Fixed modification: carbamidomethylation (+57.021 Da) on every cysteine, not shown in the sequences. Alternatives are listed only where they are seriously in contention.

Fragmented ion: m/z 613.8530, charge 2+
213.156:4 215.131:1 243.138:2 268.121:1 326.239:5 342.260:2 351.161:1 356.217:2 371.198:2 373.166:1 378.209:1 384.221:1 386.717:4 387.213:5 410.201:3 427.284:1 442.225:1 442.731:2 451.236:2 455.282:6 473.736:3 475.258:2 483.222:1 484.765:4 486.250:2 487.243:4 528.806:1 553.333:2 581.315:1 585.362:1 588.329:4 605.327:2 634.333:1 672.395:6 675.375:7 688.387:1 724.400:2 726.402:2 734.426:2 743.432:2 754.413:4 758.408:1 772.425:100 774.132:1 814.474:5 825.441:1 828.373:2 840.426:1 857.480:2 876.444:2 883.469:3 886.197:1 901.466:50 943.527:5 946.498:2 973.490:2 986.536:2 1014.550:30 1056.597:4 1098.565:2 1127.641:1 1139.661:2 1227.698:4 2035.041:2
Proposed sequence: VLIEPSINSVR (high, 99%)
Modified residues: none
Molecular formula: C54H95N15O17
Mass error: -9.4 ppm
From protein: Actin-related protein 2/3 complex subunit 4 (PDIGIT_LOCUS12294, A0A9W4UQ91)
Position in protein: 61-71
Protein's organism: Periconia digitata
Observed mass: 1225.691 Da
Stretches of unproven order: S6-I7, N8-R11
Annotation: 213.156 -> b2, 326.239 -> b3, 356.217 -> internal-LIE, 386.717 -> y7++, 451.236 -> y8++, 455.282 -> b4, 475.258 -> y4, 675.375 -> y6, 754.413 -> y7-H2O, 772.425 -> y7, 901.466 -> y8, 1014.550 -> y9, 1127.641 -> y10

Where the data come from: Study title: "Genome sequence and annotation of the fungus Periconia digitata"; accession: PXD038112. In terms of species, the sample is from Periconia digitata. Experimental condition: strain: Y3 (CNCM I-4278); material: mycelium. Digestion of the proteins employed trypsin. What were the spectra measured on? timsTOF Pro.